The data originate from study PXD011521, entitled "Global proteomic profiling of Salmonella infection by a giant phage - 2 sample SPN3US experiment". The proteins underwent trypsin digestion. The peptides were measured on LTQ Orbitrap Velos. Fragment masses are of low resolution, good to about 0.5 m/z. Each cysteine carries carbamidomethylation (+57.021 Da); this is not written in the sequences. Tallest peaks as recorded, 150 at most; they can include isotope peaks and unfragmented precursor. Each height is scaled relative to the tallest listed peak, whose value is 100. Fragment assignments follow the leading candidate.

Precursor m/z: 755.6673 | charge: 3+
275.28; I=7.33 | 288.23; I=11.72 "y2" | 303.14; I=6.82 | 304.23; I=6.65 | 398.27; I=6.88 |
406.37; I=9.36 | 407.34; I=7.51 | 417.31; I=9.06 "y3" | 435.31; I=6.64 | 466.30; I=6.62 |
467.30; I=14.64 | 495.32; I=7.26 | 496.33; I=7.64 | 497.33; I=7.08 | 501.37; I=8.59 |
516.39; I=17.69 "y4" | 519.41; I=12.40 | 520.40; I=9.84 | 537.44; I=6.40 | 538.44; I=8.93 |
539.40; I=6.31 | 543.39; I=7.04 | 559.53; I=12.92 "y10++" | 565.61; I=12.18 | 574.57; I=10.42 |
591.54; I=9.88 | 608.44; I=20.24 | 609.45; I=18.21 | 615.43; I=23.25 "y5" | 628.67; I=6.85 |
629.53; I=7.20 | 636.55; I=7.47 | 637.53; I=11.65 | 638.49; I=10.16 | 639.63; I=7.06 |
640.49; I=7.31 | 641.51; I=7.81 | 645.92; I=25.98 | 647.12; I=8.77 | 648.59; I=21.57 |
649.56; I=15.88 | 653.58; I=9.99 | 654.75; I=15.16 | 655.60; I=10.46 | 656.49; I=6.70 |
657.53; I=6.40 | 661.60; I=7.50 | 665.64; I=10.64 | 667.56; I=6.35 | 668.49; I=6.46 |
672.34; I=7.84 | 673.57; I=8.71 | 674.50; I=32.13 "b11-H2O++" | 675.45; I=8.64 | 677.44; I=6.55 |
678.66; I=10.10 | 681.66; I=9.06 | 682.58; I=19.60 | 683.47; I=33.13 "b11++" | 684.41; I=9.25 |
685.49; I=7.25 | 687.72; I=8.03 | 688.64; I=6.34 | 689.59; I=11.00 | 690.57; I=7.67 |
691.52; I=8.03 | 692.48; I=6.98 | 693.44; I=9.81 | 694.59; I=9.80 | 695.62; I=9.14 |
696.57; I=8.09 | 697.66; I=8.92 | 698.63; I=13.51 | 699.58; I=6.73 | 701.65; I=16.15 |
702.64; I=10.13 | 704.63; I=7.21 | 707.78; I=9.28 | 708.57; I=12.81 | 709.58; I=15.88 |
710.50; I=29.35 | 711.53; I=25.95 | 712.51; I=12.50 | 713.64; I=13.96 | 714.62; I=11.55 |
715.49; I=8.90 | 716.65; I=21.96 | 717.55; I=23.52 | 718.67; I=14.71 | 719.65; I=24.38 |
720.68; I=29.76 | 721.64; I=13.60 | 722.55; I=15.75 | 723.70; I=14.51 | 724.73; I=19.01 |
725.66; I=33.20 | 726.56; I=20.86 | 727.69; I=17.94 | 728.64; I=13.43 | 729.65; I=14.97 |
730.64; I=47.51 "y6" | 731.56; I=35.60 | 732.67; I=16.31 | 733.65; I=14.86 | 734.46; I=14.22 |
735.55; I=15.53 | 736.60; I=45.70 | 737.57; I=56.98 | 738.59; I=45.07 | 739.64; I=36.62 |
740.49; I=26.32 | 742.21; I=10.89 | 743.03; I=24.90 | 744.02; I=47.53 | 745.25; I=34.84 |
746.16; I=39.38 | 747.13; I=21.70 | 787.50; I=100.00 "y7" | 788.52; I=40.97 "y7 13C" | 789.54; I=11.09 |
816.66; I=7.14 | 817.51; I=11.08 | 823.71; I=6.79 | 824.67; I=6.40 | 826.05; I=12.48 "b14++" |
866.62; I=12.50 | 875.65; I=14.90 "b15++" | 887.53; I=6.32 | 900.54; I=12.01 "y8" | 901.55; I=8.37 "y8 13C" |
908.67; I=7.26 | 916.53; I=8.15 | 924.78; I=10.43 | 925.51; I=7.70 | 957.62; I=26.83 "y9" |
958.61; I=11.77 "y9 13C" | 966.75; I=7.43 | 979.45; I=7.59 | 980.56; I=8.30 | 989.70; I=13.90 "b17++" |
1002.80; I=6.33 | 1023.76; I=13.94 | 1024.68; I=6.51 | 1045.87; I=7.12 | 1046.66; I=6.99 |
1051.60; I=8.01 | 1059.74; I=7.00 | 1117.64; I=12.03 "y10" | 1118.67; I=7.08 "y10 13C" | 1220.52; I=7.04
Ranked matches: {"(+26)-M(ox)HVHDENNECGIGDVVEIR": 0.55, "(+26)-MHVH(ox)DENNECGIGDVVEIR": 0.10, "(+26)-MH(ox)VHDENNECGIGDVVEIR": 0.10}
Precursor neutral mass: 2263.980 Da